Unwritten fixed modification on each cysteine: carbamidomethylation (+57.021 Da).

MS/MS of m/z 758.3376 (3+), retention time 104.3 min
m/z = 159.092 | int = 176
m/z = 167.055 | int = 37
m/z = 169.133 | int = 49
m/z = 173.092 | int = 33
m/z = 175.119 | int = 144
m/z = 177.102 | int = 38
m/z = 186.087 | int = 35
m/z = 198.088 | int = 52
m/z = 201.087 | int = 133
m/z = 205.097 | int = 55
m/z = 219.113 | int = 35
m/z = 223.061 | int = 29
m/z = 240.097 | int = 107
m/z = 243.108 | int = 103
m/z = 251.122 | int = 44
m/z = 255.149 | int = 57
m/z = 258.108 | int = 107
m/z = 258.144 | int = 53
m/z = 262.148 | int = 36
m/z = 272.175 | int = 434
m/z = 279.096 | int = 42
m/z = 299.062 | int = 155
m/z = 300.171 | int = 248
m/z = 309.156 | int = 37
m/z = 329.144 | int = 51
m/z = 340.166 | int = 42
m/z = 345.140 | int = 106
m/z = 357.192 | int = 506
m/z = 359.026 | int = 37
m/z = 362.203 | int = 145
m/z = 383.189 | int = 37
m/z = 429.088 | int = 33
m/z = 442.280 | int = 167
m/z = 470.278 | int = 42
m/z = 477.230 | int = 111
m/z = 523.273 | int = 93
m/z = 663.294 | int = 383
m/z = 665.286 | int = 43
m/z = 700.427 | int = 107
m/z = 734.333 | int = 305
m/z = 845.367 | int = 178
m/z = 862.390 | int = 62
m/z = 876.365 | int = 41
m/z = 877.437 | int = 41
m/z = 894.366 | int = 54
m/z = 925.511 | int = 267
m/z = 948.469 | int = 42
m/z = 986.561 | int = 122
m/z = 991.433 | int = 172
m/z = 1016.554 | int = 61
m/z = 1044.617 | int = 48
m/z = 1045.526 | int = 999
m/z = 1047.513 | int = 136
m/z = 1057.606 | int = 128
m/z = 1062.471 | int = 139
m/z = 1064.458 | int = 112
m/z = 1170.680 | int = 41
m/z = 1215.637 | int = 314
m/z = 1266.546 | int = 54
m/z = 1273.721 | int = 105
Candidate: MFEQTGAELGFAEQAGEDSQK (prob. 0.99)
Error: -1.9 ppm | Intensity explained: 26% | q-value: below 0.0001 | Source protein: Puromycin-sensitive aminopeptidase (pam-1, Q4TT88) | Position in protein: 708-728 | Precursor neutral mass: 2271.991 Da | Stretches of unproven order: M1-E8, L9-F11, G16-E17, S19-K21
Assigned peaks:
* 663.294 = y6
* 734.333 = y7
* 845.367 = y8-NH3
* 991.433 = y9
* 362.203 = y3
* 1062.471 = y10
* 477.230 = y4
* 240.097 = int(GAE-H2O)
* 258.108 = int(GAE)
* 862.390 = y8
* 894.366 = b8
* 258.144 = y2-NH3
* 329.144 = int(AEQ)
* 251.122 = a2
* 173.092 = y3-NH3^2

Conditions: Sample species: Caenorhabditis elegans. Experimental condition: material: whole animals, neuronal proteins labelled by TurboID; genotype: pan-neuronal pkc-1(A160E) gain of function; pan-neuronal TurboID; time: young adult; extract: streptavidin-enriched proteins, total peptides. Proteolysis was carried out with trypsin. The instrument was Q Exactive HF, and the fragmentation method was HCD.